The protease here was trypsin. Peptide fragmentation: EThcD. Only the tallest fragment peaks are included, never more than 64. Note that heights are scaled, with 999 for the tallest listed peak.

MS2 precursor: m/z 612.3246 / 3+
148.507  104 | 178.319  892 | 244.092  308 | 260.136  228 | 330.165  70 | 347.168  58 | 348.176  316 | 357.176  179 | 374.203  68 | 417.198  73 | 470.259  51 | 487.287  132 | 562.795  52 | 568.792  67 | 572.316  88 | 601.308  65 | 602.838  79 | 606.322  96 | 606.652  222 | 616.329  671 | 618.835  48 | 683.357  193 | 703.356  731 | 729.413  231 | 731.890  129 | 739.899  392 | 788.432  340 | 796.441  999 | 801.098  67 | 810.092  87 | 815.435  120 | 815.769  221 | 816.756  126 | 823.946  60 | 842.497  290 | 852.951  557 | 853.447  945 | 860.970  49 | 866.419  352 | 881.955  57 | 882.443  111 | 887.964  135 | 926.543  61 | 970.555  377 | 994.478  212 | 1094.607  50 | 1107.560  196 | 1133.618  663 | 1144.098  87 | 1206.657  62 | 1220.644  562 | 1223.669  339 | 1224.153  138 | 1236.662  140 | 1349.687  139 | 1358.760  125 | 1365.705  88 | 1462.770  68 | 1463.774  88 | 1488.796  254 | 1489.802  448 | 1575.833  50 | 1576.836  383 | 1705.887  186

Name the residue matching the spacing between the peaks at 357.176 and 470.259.
A gap of 113.083 fits leucine or isoleucine (L/I), residue mass 113.084.

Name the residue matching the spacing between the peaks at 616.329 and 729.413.
Peak-to-peak difference 113.084; matches leucine or isoleucine (L/I), residue mass 113.084.

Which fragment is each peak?
244.092: b2 | 260.136: z2 | 347.168: z3 | 348.176: z3+1 | 357.176: b3 | 374.203: c3 | 470.259: b4 | 487.287: c4 | 606.322: precursor-18^3 | 606.652: precursor-17^3 | 616.329: c5 | 618.835: y10^2 | 683.357: y11^2 | 703.356: z6 | 729.413: c6 | 731.890: z12^2 | 739.899: y12^2 | 788.432: z13^2 | 796.441: y13^2 | 842.497: c7 | 852.951: z14^2 | 853.447: c14^2 | 860.970: y14^2 | 866.419: z7 | 882.443: y7 | 970.555: c8 | 994.478: z8 | 1107.560: z9 | 1133.618: c9 | 1220.644: z10 | 1236.662: y10 | 1349.687: z11 | 1358.760: c11 | 1365.705: y11 | 1462.770: z12 | 1463.774: z12+1 | 1488.796: c12-1 | 1489.802: c12 | 1575.833: c13-1 | 1576.836: c13 | 1705.887: c14

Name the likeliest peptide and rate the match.
NELLELIQYKPMSEK
Reliability: 0.99

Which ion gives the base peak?
You are looking at y13^2 at m/z 796.441, which corresponds to the last 13 residues (LLELIQYKPMSEK), charge 2+.

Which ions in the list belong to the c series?
c3, c4, c5, c6, c7, c8, c9, c11, c12, c13 and c14.

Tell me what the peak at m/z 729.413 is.
That's c6 at m/z 729.413, in other words the first 6 residues (NELLEL), charge 1+.